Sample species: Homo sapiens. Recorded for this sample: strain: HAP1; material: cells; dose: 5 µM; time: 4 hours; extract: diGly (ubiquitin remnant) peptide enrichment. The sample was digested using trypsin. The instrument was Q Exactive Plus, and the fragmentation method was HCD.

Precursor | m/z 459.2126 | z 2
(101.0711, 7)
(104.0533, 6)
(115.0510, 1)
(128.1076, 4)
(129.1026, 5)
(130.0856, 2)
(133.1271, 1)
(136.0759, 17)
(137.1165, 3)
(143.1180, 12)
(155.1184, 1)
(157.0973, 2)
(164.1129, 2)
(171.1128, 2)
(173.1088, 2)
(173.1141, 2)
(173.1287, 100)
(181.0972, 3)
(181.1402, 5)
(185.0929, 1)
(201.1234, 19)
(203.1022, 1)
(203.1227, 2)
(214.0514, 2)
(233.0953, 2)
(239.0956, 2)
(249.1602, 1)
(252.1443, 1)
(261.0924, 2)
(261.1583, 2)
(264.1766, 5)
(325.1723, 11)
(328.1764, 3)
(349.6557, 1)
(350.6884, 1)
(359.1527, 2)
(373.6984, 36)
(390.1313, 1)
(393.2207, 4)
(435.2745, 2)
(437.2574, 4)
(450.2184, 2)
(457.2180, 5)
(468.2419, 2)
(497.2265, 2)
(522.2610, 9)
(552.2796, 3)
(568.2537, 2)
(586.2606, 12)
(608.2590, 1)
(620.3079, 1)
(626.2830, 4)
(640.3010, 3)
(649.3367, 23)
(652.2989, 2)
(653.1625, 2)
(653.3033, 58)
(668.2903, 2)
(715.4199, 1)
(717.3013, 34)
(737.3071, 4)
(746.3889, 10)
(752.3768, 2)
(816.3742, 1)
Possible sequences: {"TVMEEM[+15.9949]R[+6.0201]": "high"}
Chemical formula: C29[13C]6H62N10O14S2 | Error: +1.8 ppm | Share of listed intensity explained: 59% | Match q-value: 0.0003 | From protein: Cysteine--tRNA ligase, cytoplasmic (CARS1, P49589) | Position in protein: 513-519 | Species: Homo sapiens | Measured neutral mass: 916.411 Da | Order taken from the database: none
Fragment matches:
181.14 y1
328.18 y2
457.22 y3
586.26 y4
717.30 y5
359.15 y5^2
816.37 y6
201.12 b2
164.11 y1-NH3
264.18 y2-CH4SO
393.22 y3-CH4SO
522.26 y4-CH4SO
568.25 y4-H2O
653.30 y5-CH4SO
752.38 y6-CH4SO
173.13 a2
233.10 int(ME-CO)
261.09 int(ME)
390.13 int(MEE)
104.05 imm M